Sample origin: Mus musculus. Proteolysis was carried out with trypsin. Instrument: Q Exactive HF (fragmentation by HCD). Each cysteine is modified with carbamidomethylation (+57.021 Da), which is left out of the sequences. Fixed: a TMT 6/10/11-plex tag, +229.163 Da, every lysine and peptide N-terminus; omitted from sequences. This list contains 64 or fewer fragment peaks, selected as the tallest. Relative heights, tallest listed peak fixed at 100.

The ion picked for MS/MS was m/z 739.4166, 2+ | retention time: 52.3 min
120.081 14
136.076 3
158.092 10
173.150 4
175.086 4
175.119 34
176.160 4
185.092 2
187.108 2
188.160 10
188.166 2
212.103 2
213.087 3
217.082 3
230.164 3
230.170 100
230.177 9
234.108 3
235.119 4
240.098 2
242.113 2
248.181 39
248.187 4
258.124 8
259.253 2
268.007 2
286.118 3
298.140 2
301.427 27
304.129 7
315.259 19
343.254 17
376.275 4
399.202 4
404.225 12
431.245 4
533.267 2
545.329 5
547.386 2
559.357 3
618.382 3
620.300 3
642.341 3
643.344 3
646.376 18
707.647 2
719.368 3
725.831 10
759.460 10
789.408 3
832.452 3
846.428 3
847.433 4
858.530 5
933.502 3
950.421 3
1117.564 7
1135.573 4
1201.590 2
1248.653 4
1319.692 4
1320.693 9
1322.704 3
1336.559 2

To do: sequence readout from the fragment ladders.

The precursor ion at m/z 739.4166 carries charge 2+, so its neutral mass is 1476.819 Da.

The y series is read from the C-terminus and starts from water plus a proton (19.018):
y1 175.119: +156.101 = R
y3 404.225: +229.106 = a mass that would fit Q + T
y4 533.267: +129.042 = E
y5 620.300: +87.033 = S
y6 719.368: +99.068 = V
y7 832.452: +113.084 = L/I
y8 933.502: +101.050 = T
y? 1135.573: +202.071 = a mass that would fit A + M, or D + S
The whole peptide (MH+) lies 342.25 above the last y ion, matching L/I with the terminal +229.16

Start at 1.007 (a proton) and follow the b series from the N-terminus:
b1 343.254: +342.247 = L/I with the terminal +229.16
b? 545.329: +202.075 = a mass that would fit A + M, or D + S
b? 646.376: +101.047 = T
b? 759.460: +113.084 = L/I
b? 858.530: +99.070 = V

The steps fix L[202.075 Da]TLVSE[229.106 Da]R, where a mass stands for residues that they leave open. Any L could be I.

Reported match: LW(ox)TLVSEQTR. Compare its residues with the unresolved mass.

202.075: W(ox), 202.074 by calculation
229.106: QT, 229.106 by calculation
The whole peptide comes to 1476.814 Da, against 1476.819 measured.

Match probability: 90%
Labelled peaks: y1-NH3 158.092; y1 175.119; tag ion 230.170; a1 315.259; b1 343.254; y3 404.225; y4 533.267; b2 545.329; a3 618.382; y5 620.300; b3 646.376; y6 719.368; b4 759.460; y7 832.452; b5 858.530; y8 933.502; y9-H2O 1117.564; y9 1135.573